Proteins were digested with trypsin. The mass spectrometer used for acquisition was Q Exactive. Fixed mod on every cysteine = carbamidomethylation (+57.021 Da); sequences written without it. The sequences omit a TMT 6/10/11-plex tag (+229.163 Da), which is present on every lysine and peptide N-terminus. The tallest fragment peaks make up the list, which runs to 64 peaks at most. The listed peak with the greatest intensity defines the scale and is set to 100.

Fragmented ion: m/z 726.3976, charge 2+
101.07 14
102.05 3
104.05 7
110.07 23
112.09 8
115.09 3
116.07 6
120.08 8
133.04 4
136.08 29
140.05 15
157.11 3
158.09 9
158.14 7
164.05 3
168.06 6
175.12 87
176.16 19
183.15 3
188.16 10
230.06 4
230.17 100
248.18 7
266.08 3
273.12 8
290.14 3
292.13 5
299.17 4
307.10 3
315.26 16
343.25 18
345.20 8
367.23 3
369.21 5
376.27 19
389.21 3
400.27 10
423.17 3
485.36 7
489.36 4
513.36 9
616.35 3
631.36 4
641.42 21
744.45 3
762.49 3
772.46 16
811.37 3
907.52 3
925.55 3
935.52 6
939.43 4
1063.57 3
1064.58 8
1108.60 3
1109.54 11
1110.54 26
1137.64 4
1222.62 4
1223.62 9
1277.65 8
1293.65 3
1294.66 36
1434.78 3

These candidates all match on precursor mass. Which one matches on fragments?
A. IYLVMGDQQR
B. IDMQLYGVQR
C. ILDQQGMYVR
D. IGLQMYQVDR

(D)
Matched b and y fragment ions: 3 for A, 3 for B, 3 for C and 13 for D.

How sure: near certain, 99%
Ions assigned: 175.12 y1, 290.14 y2, 389.21 y3, 811.37 y6, 939.43 y7, 1109.54 y9, 343.25 b1, 400.27 b2, 513.36 b3, 641.42 b4, 772.46 b5, 935.52 b6, 1063.57 b7, 157.11 y1-18, 158.09 y1-17, 273.12 y2-17, 315.26 a1, 485.36 a3, 907.52 a6, 299.17 internal GLQ, 423.17 internal QMY, 101.07 imm Q, 104.05 imm M, 112.09 imm R-17, 136.08 imm Y, 230.17 tag ion